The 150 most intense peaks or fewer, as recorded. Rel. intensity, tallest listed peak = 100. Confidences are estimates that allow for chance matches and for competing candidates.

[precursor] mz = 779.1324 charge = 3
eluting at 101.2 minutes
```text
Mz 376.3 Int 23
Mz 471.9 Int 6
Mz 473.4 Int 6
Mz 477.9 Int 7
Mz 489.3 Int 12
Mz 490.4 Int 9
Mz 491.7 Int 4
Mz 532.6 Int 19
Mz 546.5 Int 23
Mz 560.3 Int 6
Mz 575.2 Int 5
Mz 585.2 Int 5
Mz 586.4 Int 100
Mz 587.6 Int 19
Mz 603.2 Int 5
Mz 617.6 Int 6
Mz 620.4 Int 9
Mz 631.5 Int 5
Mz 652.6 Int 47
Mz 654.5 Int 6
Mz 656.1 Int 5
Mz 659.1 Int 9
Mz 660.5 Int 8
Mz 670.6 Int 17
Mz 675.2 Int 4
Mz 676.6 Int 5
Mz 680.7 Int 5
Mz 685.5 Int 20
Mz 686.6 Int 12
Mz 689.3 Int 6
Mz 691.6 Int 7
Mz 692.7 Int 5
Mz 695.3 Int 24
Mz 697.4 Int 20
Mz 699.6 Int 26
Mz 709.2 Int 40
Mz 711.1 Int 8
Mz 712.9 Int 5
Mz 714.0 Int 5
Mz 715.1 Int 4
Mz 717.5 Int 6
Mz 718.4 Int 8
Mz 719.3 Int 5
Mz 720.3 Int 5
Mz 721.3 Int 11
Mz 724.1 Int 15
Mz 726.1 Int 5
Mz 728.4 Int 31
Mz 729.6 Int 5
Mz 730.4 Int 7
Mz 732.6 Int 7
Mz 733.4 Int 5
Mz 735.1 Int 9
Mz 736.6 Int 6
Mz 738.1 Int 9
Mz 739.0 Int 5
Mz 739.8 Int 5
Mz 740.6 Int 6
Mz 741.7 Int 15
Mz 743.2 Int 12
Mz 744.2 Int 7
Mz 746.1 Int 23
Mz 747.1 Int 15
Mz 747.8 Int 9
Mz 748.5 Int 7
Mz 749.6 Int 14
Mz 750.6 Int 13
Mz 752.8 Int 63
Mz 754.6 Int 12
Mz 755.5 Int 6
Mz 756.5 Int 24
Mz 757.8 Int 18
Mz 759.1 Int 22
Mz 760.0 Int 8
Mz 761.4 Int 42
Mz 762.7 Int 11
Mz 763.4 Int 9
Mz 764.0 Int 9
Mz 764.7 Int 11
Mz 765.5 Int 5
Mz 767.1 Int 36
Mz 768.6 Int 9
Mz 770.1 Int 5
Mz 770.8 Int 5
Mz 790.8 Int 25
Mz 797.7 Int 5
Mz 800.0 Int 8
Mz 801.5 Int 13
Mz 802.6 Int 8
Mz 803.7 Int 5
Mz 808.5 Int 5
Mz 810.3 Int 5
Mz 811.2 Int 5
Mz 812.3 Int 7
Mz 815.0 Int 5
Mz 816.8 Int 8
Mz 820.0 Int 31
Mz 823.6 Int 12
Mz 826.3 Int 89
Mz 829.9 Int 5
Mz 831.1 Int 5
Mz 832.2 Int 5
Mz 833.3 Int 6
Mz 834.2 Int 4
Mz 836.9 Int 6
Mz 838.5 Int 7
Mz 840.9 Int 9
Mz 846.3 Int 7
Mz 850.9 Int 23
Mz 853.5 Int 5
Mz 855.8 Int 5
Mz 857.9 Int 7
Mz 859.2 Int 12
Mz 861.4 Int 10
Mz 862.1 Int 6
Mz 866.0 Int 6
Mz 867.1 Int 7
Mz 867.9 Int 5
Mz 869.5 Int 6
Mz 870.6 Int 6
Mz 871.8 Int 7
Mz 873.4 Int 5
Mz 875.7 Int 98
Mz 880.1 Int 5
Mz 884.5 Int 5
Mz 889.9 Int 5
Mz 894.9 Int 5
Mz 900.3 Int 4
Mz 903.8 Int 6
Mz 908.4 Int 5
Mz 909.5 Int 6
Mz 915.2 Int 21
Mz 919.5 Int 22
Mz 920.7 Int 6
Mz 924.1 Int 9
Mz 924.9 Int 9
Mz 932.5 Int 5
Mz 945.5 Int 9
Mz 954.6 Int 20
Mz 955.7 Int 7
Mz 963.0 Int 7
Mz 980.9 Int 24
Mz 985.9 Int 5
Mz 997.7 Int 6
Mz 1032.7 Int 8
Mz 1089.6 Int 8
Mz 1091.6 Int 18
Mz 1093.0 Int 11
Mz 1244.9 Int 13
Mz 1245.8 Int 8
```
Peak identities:
* 376.3 = y1
* 489.3 = y2
* 586.4 = y3
* 685.5 = y4
* 756.5 = y5
* 919.5 = y6
* 1032.7 = y7
* 1244.9 = y9
* 954.6 = b6
* 1091.6 = b7
* 546.5 = b7 2+
* 652.6 = b9 2+
* 709.2 = b10 2+
* 826.3 = b12 2+
* 875.7 = b13 2+
* 980.9 = b15 2+
* 915.2 = b14-H2O 2+
* 587.6 = y3 isotope
* 686.6 = y4 isotope
* 955.7 = b6 isotope
* 1245.8 = y9 isotope
Candidate: (tmt)-IEIAQK(ac)HPDIYAVPIK(tmt)
How sure: 0.99
Next best: nothing close
Mods: a TMT 6/10/11-plex tag on the N-terminus, acetylation on K6 and a TMT 6/10/11-plex tag on K16
Chemical formula: C104[13C]8H181N23[15N]2O28
Monoisotopic mass: 2334.3717 Da
Precursor mass error: +1.6 ppm
Intensity explained: 35%
Cleavages seen: 9 of 15
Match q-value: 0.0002
Source protein: Tight junction protein 2 (TJP2, Q9UDY2)
Organism: Homo sapiens
Measured neutral mass: 2334.375 Da
Stretches of unproven order: I1-K6, P8-D9

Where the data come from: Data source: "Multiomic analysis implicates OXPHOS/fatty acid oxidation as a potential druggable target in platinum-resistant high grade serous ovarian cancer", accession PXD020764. organism=Homo sapiens. Recorded for this sample: material: cells; health: high grade serous ovarian cancer; extract: acetyl-lysine peptide enrichment (acetylome); multiplexed conditions: cell line pairs (platinum-sensitive and resistant), carboplatin 8 h, 24 h or vehicle, plus bridge channel. The protease used was trypsin. Data were collected with CID fragmentation on Orbitrap Fusion. Low-resolution MS/MS; allow 0.5 m/z on fragment masses.